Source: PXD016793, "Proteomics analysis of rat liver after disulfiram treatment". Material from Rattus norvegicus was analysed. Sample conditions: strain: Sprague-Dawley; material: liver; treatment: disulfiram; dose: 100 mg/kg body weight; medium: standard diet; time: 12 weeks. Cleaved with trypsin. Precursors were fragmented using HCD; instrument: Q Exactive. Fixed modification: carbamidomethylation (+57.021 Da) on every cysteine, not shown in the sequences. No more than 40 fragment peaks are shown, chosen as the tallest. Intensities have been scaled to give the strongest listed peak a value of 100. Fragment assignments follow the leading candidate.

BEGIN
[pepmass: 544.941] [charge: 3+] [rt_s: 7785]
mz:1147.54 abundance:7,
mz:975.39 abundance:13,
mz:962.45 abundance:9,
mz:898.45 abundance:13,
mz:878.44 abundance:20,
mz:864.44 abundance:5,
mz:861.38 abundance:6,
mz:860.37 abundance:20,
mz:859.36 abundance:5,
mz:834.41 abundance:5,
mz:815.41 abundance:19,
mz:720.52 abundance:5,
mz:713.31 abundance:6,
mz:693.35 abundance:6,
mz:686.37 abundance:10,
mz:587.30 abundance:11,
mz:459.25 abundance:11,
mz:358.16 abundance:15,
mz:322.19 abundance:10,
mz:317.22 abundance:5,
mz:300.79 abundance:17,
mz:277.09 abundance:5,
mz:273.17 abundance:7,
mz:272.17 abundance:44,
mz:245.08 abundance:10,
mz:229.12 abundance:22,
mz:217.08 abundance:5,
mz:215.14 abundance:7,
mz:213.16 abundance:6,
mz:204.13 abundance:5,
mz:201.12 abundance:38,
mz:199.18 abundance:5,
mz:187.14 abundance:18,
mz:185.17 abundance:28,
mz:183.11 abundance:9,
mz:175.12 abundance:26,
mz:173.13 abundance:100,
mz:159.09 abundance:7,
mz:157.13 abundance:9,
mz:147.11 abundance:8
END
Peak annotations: 173.13 is a2+, 175.12 is y1+, 183.11 is b2-H2O+, 201.12 is b2+, 217.08 is DE-CO internal, 229.12 is LD internal, 245.08 is DE internal, 277.09 is M(ox)E internal, 322.19 is y2+, 358.16 is LDE internal, 459.25 is y3+, 587.30 is y4+, 686.37 is y5+, 815.41 is y6+, 898.45 is y7-CH4SO+, 962.45 is y7+
Top hit: SLLDELM(ox)EVQHFR, 99%
Share of listed intensity explained: 54%
Cleavages seen: 8 of 12
Residues the ladder does not order: S1-L2, L3-L6